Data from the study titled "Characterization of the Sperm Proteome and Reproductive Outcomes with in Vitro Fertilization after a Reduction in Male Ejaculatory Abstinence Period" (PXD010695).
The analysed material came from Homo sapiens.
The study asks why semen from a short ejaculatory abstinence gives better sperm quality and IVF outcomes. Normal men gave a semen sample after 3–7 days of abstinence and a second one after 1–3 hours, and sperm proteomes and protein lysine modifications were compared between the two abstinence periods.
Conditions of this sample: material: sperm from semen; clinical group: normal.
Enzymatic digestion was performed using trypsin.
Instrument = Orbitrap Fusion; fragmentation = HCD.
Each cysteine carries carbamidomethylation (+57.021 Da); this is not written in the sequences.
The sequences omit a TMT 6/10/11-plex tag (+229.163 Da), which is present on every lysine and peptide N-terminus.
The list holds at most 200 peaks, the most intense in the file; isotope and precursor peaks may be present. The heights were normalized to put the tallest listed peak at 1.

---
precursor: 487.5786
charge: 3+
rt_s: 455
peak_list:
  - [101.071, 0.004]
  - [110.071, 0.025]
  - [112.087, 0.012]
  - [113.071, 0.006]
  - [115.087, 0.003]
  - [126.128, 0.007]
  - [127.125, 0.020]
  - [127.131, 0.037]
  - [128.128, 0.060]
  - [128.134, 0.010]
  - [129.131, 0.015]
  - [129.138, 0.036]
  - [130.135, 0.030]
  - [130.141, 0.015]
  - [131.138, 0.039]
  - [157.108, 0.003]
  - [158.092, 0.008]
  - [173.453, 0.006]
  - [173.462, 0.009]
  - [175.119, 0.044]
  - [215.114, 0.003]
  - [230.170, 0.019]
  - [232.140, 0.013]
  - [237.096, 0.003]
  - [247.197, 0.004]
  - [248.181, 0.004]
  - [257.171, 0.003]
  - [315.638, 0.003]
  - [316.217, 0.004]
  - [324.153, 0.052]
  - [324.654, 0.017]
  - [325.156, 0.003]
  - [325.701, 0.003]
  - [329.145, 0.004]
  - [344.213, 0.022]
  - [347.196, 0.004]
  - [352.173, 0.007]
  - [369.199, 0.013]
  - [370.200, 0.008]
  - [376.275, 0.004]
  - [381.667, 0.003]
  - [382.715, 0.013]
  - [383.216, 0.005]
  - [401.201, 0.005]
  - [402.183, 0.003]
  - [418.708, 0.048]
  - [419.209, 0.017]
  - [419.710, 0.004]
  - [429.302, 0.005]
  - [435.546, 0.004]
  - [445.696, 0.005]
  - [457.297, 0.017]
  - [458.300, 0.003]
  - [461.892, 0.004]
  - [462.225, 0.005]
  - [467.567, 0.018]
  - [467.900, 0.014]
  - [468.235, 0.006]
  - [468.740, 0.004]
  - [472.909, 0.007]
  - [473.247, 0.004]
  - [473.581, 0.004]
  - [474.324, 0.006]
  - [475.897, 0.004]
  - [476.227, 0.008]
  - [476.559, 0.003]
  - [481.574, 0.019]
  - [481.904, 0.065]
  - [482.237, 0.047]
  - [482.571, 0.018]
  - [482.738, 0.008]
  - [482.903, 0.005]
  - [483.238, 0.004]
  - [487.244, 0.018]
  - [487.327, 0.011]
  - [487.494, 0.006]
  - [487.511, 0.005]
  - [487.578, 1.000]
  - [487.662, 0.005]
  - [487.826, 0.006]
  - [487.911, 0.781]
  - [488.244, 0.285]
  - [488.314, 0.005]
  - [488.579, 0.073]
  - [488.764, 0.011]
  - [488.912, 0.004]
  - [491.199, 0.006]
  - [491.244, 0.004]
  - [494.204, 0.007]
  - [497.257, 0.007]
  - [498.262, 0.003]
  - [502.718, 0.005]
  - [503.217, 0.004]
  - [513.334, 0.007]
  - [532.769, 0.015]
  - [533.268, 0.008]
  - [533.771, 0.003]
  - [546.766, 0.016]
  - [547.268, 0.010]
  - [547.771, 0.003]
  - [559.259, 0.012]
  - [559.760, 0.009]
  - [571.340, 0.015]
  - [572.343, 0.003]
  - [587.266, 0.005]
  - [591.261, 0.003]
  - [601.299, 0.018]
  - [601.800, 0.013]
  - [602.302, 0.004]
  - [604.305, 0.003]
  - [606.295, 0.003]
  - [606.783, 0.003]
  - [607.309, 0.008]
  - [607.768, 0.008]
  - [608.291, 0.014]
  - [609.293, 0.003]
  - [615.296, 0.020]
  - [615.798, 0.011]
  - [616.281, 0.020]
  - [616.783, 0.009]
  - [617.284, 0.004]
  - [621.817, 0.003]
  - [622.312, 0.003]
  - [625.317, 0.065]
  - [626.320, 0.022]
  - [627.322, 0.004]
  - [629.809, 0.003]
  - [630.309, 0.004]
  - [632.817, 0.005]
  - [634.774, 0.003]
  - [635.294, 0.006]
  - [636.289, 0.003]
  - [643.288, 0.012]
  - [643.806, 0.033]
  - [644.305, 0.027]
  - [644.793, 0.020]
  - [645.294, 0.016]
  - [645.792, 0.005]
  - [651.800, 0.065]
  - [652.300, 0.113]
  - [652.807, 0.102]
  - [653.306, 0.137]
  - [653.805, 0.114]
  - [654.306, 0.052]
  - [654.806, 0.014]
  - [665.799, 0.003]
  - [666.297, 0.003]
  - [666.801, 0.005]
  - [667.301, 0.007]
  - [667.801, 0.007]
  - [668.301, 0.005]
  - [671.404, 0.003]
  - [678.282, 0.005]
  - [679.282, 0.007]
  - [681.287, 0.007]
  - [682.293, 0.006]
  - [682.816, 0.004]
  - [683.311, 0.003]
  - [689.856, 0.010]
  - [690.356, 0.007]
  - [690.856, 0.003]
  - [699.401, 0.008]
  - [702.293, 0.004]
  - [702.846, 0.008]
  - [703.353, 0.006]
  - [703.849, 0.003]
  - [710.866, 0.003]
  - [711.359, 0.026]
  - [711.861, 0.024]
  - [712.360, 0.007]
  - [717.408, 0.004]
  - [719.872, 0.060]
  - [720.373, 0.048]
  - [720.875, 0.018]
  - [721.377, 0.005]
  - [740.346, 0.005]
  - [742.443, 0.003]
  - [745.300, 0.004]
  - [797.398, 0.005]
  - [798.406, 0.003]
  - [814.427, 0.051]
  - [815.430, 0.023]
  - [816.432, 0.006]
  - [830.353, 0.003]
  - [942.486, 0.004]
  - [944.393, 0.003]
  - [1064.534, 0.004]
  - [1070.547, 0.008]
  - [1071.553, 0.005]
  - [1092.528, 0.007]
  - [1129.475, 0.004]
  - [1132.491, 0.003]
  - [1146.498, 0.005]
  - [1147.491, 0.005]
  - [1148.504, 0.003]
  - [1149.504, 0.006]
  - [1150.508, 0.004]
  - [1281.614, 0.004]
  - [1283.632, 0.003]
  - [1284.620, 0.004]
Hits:
#1 NLNQDQQHGR and a sodium ion in place of a proton (+21.982 Da), position not fixed by the fragments, probability 90%
Source protein: Semenogelin-1 (SEMG1, P04279)
Matched peaks: 101.07 imm(Q), 110.07 imm(H), 112.09 imm(R-17), 126.13 reporter ion, 127.13 reporter ion, 127.13 reporter ion, 128.13 reporter ion, 128.13 reporter ion, 129.13 reporter ion, 129.14 reporter ion, 130.14 reporter ion, 130.14 reporter ion, 131.14 reporter ion, 157.11 y1-18, 158.09 y1-17, 175.12 y1, 215.11 y2-17, 230.17 intact tag, 232.14 y2, 316.22 a1, 344.21 b1, 352.17 y3-17, 369.20 y3, 381.67 y6^2+, 429.30 a2, 445.70 y7^2+, 457.30 b2, 458.30 b2 M+1, 481.57 parent-18^3+, 481.90 parent-17^3+, 482.24 parent-17^3+ M+1, 482.57 parent-17^3+ M+2, 482.90 parent-17^3+ M+3, 487.58 parent^3+, 487.91 parent^3+ M+1, 488.24 parent^3+ M+2, 488.58 parent^3+ M+3, 494.20 y8-17^2+, 497.26 y4, 498.26 y4 M+1, 502.72 y8^2+, 503.22 y8^2+ M+1, 559.26 y9^2+, 559.76 y9^2+ M+1, 571.34 b3, 572.34 b3 M+1, 606.30 b8-18^2+, 606.78 b8-17^2+, 608.29 y5-17, 609.29 y5-17 M+1, 615.30 b8^2+, 615.80 b8^2+ M+1, 625.32 y5, 626.32 y5 M+1, 627.32 y5 M+2, 635.29 b9-17^2+, 643.81 b9^2+, 644.31 b9^2+ M+1, 671.40 a4, 699.40 b4, 745.30 y6-17, 1064.53 a7, 1092.53 b7